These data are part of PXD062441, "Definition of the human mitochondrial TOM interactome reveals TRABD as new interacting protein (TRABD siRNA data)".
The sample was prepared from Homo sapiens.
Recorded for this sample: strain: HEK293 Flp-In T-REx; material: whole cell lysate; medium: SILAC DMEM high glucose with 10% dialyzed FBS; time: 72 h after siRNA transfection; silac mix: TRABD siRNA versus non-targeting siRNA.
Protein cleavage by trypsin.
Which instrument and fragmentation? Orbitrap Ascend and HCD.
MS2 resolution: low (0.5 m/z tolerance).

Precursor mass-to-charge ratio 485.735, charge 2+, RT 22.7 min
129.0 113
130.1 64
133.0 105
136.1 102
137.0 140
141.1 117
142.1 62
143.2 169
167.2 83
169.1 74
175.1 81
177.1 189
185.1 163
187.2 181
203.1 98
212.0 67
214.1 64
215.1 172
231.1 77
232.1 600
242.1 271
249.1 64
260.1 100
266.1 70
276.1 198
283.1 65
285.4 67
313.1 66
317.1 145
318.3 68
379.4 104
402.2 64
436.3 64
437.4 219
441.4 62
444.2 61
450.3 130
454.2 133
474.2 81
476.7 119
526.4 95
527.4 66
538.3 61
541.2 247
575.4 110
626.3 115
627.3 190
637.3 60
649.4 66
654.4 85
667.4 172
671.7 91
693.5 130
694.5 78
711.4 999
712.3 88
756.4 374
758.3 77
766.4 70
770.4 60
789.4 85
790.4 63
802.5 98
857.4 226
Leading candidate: C[Carbamidomethyl]VGLSPDGR[Label:13C(6)15N(4)]
Chance of being right: 0.99
Other contenders: -
Monoisotopic mass: 969.4577 Da; Explained intensity: 39%; Cleavages seen: 6 of 8; Protein: Periodic tryptophan protein 2 homolog (PWP2, Q15269); Residues: 60-68; Organism: Homo sapiens; Precursor neutral mass: 969.455 Da; Stretches of unproven order: C1-V2, P6-D7
Explained peaks: 133.0 a1; 167.2 y1-H2O; 185.1 y1; 232.1 a2; 242.1 y2; 260.1 b2; 317.1 b3; 402.2 a4; 436.3 y4-H2O; 454.2 y4; 476.7 precursor-H2O++; 541.2 y5; 637.3 y6-NH3; 654.4 y6; 711.4 y7; 712.3 y7 isotope